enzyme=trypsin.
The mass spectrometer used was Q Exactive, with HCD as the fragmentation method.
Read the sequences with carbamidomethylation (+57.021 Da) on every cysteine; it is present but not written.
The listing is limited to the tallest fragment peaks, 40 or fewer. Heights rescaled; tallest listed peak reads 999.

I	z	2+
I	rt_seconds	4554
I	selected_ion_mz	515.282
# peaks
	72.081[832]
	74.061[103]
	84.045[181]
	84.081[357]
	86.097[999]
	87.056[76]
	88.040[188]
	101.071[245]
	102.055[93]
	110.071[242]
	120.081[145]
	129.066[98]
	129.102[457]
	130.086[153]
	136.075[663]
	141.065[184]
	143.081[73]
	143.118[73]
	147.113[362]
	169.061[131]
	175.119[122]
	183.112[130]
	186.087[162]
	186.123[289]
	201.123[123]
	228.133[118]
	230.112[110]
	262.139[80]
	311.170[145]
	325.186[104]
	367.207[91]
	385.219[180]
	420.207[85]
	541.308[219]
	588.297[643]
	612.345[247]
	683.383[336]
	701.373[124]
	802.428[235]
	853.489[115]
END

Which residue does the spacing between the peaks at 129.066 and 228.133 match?
The spacing of 99.067 matches valine (V), whose residue mass is 99.068.

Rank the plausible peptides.
GAVTLPASGEK [99%]

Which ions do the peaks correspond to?
V immonium (72.081); T immonium (74.061); E-H2O immonium (84.045); K-NH3 immonium (84.081); L/I immonium (86.097); a2 (101.071); E immonium (102.055); b2 (129.066); y1-H2O (129.102); y1-NH3 (130.086); y1 (147.113); internal-VT-H2O (183.112); internal-VT (201.123); b3 (228.133); b4-H2O (311.170); y4 (420.207); y6 (588.297); y7 (701.373); y8 (802.428)
Another precursor seems to contribute: ANDTQYGLAAGVHTK/3 at m/z 515.93, with b2 (186.087); y3 (385.219); y5 (541.308); y6 (612.345); y7 (683.383); y9 (853.489)